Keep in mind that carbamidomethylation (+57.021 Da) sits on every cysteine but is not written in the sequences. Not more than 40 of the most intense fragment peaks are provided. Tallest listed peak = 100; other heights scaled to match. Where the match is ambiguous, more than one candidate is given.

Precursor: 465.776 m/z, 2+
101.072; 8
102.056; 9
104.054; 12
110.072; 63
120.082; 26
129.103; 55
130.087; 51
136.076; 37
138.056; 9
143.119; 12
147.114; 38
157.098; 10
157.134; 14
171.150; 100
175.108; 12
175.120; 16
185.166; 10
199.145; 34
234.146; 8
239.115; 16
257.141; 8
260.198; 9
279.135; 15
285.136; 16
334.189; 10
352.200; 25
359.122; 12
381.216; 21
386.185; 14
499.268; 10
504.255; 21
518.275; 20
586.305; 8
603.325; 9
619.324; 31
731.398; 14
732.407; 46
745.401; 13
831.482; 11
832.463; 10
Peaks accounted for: 147.114 is y1 +K | 234.146 is y2 +S | 381.216 is y3 +F | 518.275 is y4 +H | 619.324 is y5 +T | 732.407 is y6 +I | 831.482 is y7 +V | 199.145 is b2 +VV | 129.103 is y1-H2O | 130.087 is y1-NH3 | 171.150 is a2 | 239.115 is internal TH | 257.141 is internal HF-CO | 285.136 is internal HF | 334.189 is internal ITH-H2O | 352.200 is internal ITH | 386.185 is internal THF | 499.268 is internal ITHF | 110.072 is immonium H | 120.082 is immonium F
Likeliest peptide: VVITHFSK
Assignment confidence: confident, 99%
Other possibilities: n/a
PTMs: none | Explained intensity: 70% | Protein match: Elongation of fatty acids protein (FEN1, Q59PF0) | Organism: Candida albicans | Order taken from the database: none

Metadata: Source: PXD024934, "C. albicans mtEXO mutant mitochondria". Biological source: Candida albicans. The sample: material: isolated mitochondria; extract: FASP trypsin digest. Proteins were digested with trypsin. Recorded with HCD fragmentation (instrument: LTQ Orbitrap Elite).